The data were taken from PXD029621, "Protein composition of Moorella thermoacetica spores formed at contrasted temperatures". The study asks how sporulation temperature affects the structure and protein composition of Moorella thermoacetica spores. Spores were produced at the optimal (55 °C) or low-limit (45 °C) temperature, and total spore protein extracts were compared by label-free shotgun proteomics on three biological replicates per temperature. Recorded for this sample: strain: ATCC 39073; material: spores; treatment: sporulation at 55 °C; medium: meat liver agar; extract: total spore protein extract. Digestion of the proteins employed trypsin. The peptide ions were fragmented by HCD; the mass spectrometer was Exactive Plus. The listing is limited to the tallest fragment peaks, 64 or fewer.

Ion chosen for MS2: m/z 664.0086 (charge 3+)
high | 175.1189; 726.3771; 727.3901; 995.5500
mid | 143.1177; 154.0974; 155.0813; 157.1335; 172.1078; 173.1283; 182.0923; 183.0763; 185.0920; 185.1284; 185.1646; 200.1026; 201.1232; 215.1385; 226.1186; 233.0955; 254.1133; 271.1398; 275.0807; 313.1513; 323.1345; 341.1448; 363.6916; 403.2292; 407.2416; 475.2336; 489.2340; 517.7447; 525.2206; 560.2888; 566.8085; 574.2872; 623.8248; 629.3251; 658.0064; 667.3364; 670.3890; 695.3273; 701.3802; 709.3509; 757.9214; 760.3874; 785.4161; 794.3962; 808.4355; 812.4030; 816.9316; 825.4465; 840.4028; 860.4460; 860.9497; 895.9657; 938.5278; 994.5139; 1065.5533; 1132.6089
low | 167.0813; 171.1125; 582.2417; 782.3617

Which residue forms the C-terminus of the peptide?
The residue is arginine (R).

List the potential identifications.
QAASLGGC[Carbamidomethyl]IHGLVPPEVER
Confidence: 0.99

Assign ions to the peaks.
internal-LG-CO at 143.12, internal-LG at 171.11, a2 at 172.11, internal-SL-CO at 173.13, y1 at 175.12, b2-H2O at 182.09, b2-NH3 at 183.08, b2 at 200.10, internal-SL at 201.12, b3-NH3 at 254.11, b3 at 271.14, internal-GGC[Carbamidomethyl] at 275.08, b4-NH3 at 341.14, y6(2+) at 363.69, y3 at 403.23, internal-HGLV at 407.24, b10-H2O(2+) at 489.23, b11-H2O(2+) at 517.74, y10(2+) at 566.81, b12-H2O(2+) at 574.29, b13-H2O(2+) at 623.82, y5 at 629.33, parent-H2O(3+) at 658.01, y6-NH3 at 709.35, y6 at 726.38, y14(2+) at 760.39, b16(2+) at 794.40, y15(2+) at 816.93, y7 at 825.45, b9-H2O at 840.40, y16(2+) at 860.45, y16(2+)+i at 860.95, y17(2+) at 895.97, y8 at 938.53, y9 at 995.55, y10 at 1132.61

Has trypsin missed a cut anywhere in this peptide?
The peptide contains none.

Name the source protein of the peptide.
Phosphopantetheine adenylyltransferase (coaD, Q2RHB8), residues 133 to 151.

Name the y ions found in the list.
y1, y3, y5, y6, y7, y8, y9, y10, y14, y15, y16 and y17.